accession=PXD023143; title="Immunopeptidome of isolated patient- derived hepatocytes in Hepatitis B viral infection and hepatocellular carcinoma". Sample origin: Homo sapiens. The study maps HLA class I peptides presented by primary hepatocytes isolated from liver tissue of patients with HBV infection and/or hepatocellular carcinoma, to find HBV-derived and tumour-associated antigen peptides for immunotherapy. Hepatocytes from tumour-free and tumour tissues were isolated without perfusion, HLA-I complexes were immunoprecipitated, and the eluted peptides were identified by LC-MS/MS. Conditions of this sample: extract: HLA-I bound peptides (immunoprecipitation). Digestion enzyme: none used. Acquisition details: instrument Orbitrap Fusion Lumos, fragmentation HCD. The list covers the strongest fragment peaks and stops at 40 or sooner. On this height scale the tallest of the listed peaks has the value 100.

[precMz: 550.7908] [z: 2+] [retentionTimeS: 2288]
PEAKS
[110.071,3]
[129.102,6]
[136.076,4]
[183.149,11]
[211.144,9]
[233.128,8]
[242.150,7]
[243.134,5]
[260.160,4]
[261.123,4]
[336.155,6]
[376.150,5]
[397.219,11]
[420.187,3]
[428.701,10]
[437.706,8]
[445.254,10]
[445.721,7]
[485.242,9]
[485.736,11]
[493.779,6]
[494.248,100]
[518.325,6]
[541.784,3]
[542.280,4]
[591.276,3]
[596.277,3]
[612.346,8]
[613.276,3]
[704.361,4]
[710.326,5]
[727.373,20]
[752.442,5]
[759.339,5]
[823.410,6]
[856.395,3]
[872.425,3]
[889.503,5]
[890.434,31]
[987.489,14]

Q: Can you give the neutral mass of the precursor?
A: 1099.567 Da [(m/z − 1.00728) × 2].

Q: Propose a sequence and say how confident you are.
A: LPYDSKHQI - secure, 99%

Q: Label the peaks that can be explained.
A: 110.07 imm. H; 136.08 imm. Y; 183.15 a2; 211.14 b2; 233.13 int(PY-CO); 242.15 y2-H2O; 243.13 y2-NH3; 260.16 y2; 261.12 int(PY); 376.15 int(PYD); 397.22 y3; 445.72 y7++; 485.24 b8++; 485.74 y8-NH3++; 494.25 y8++; 541.78 p-H2O++; 542.28 p-NH3++; 591.28 int(PYDSK); 612.35 y5; 704.36 b6; 727.37 y6; 823.41 b7-H2O; 872.43 y7-H2O; 890.43 y7; 987.49 y8

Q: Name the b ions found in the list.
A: b2, b6 and b8.

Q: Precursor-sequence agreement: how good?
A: Theoretical m/z = 550.7904, thus error = +0.8 ppm.

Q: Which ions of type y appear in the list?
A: y2, y3, y5, y6, y7 and y8.